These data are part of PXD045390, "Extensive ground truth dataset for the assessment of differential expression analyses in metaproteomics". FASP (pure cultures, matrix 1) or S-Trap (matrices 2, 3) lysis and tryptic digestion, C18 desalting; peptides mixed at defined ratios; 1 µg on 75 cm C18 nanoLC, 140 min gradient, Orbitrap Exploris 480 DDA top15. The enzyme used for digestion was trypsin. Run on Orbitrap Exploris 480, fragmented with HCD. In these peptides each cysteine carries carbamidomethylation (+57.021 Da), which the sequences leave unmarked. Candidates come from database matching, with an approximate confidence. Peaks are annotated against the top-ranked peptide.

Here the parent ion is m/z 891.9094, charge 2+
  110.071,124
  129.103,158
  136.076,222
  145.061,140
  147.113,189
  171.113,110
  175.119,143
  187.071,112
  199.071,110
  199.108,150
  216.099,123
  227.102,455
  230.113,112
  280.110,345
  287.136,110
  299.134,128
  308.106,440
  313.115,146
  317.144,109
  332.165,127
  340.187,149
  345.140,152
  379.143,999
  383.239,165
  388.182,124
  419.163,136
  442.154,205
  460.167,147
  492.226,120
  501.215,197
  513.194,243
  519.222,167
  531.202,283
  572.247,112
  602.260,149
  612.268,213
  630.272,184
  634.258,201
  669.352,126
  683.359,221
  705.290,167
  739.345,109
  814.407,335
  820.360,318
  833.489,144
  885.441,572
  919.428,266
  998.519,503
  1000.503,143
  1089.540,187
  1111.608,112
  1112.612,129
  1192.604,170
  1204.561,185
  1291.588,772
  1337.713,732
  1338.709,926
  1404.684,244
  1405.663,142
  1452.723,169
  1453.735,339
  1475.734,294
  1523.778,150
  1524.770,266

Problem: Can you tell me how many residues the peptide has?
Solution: Number of residues: 16.

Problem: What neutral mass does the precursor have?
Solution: It comes to 1781.804 Da, via (m/z − 1.00728) × 2.

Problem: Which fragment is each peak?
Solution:
y1 175.119
int. SAG 216.099
a2 280.110
b2 308.106
b3 379.143
b4 492.226
y7 820.360
y8 919.428
y10 1089.540
y11 1204.561
y12 1291.588
y13 1404.684
y14 1475.734

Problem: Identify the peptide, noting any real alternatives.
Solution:
#1 CFAISDGLVWEDSAGR (near certain, 99%)
Probably co-isolated: ADGSEAVASGATMADPEIIAMNWHVK (3+, m/z 891.09): y1 147.113, b2 187.071, y3 383.239, b5 460.167, b6 531.202, b7 630.272, y5 683.359, y6 814.407, y7 885.441, y8 998.519, y9 1111.608, y11 1337.713, y12 1452.723, y13 1523.778